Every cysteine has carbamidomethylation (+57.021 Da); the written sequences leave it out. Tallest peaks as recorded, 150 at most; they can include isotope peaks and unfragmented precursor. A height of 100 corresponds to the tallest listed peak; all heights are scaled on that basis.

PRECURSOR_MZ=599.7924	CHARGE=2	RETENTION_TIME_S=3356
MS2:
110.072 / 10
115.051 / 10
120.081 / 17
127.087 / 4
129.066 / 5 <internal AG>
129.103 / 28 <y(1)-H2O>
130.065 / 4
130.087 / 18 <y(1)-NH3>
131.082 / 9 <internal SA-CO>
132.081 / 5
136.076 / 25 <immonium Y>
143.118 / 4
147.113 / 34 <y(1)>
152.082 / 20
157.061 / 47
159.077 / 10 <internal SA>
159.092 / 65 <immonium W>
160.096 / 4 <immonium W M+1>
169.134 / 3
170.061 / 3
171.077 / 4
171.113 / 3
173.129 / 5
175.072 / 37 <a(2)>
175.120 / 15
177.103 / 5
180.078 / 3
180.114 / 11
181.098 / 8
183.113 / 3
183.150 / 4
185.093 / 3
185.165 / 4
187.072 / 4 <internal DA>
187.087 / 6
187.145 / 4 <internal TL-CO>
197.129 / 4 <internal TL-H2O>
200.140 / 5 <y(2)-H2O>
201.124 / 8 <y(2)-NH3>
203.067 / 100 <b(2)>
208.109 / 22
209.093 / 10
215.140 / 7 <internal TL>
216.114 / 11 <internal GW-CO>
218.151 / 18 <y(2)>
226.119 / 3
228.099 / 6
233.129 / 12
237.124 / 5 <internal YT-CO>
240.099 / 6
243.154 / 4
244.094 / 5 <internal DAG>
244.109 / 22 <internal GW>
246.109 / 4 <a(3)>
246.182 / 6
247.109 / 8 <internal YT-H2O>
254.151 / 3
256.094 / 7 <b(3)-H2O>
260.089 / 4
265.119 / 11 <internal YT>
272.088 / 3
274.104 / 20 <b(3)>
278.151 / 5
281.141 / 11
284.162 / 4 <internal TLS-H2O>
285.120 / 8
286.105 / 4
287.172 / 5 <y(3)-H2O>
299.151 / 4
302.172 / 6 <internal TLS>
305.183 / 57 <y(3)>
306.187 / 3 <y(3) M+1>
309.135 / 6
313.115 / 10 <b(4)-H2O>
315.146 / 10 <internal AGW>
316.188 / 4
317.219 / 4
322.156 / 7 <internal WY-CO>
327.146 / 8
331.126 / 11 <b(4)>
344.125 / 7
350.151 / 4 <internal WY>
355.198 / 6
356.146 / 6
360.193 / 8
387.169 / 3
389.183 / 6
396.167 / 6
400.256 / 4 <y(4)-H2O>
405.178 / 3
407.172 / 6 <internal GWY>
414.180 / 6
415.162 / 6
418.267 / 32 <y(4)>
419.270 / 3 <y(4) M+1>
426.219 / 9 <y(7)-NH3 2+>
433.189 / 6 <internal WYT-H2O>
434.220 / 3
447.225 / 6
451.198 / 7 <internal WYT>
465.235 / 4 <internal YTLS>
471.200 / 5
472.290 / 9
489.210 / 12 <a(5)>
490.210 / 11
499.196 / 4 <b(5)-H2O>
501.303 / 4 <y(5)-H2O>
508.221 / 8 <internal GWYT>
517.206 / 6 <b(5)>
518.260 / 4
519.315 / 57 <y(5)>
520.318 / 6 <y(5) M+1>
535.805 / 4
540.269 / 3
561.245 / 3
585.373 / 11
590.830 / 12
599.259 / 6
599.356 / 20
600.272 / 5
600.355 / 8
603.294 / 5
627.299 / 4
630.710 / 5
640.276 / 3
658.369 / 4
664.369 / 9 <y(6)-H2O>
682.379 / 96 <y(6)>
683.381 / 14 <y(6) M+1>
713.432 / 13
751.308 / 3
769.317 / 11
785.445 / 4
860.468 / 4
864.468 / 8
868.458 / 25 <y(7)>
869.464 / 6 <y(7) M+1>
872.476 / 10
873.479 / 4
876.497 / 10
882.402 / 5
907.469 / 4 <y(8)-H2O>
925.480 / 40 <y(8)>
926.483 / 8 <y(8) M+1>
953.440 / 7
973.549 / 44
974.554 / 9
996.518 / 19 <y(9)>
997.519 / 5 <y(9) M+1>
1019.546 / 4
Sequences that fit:
#1 SDAGWYTLSAK, 99%
Modifications: none; Calculated mass: 1197.5666 Da; Precursor mass error: +3.0 ppm; Backbone bonds with an ion: 9 of 10; Protein: Myopalladin (MYPN, Q86TC9); Species: Homo sapiens; Observed mass: 1197.570 Da; Order taken from the database: S1-D2

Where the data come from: Material from Homo sapiens was analysed. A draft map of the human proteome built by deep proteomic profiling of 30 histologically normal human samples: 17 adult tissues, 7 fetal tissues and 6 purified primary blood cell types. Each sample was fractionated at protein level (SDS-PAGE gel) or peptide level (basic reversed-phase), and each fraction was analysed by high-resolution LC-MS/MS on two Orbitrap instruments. Sample details: clinical group: histologically normal; time: adult; material: heart; extract: SDS-PAGE gel protein fractionation; method: gel fractionation, LTQ Orbitrap Elite; fraction: 01. The proteins had been digested by trypsin. Fragmentation: HCD.